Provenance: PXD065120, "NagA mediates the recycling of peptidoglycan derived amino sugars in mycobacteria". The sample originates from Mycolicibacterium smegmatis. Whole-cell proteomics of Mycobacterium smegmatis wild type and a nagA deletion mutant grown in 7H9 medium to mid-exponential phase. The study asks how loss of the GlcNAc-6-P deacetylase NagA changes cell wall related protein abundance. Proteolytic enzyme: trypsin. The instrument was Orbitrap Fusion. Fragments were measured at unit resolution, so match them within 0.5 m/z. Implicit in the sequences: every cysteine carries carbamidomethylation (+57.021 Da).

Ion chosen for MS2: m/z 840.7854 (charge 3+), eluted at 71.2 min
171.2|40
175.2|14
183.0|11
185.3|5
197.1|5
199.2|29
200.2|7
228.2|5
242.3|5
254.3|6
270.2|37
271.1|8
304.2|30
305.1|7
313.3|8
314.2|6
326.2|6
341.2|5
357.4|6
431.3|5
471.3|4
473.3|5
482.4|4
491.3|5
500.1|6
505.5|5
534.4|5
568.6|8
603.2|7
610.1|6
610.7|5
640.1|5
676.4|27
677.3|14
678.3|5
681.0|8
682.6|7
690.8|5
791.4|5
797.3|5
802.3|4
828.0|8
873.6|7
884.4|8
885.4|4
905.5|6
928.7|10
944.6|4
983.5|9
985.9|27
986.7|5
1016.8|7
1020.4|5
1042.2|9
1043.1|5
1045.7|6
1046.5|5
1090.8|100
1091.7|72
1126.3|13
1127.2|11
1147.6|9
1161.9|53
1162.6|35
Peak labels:
y(1) +R 175.2
y(2) +E 304.2
y(7) 802.3
y(8) +A 873.6
y(9) +A 944.6
y(10) +T 1045.7
y(15)(2+) 828.0
y(18)(2+) +DVT 985.9
y(19)(2+) +L 1042.2
y(20)(2+) +P 1090.8
y(21)(2+) +A 1126.3
y(22)(2+) +A 1161.9
b(2) +VV 199.2
b(3) +A 270.2
b(4) +A 341.2
a(2) 171.2
a(3) 242.3
a(4) 313.3
Sequences that fit:
- VVAAPLDVTRPEQVTAAAQLADER (prob. 0.99)
PTMs: none
Molecular formula: C108H182N32O37
Calculated mass: 2519.3344 Da
Protein: Short chain dehydrogenase (MSMEG_2026, A0QU00)
Protein's organism: Mycolicibacterium smegmatis